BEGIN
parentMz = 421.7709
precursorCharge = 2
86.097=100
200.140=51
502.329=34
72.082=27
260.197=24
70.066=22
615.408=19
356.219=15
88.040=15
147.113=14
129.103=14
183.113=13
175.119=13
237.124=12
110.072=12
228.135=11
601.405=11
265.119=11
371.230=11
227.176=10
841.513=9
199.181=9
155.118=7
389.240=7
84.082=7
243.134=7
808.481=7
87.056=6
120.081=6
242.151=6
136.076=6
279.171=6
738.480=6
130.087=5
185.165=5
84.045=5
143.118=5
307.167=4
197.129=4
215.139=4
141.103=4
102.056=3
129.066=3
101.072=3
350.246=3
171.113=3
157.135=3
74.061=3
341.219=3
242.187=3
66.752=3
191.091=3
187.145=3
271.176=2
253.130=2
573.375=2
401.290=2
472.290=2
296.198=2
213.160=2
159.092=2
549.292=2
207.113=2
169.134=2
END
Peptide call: NLILELK
Confidence in the match: 0.50
Close rivals: NLLLEIK (confidence 0.50)
Fragment ions (top candidate):
Imm-E-H2O 84.045
Imm-K-NH3 84.082
Imm-L/I 86.097
a1 87.056
Imm-E 102.056
y1-H2O 129.103
y1-NH3 130.087
y1 147.113
int(LI-CO) 199.181
a2 200.140
int(LE-CO) 215.139
int(LI) 227.176
b2 228.135
y2-H2O 242.187
int(LE) 243.134
y2 260.197
b3 341.219
int(ILE) 356.219
y3-H2O 371.230
y3 389.240
y4 502.329
y5 615.408

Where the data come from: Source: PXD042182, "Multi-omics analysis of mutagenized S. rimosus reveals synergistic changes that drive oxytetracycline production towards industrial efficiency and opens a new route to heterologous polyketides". Sample origin: Streptomyces rimosus subsp. rimosus. Conditions of this sample: material: cells. Proteins were proteolysed with trypsin. Mass spectrometer used: Q Exactive HF. Charge deconvolution was applied to those fragments whose charge was readable.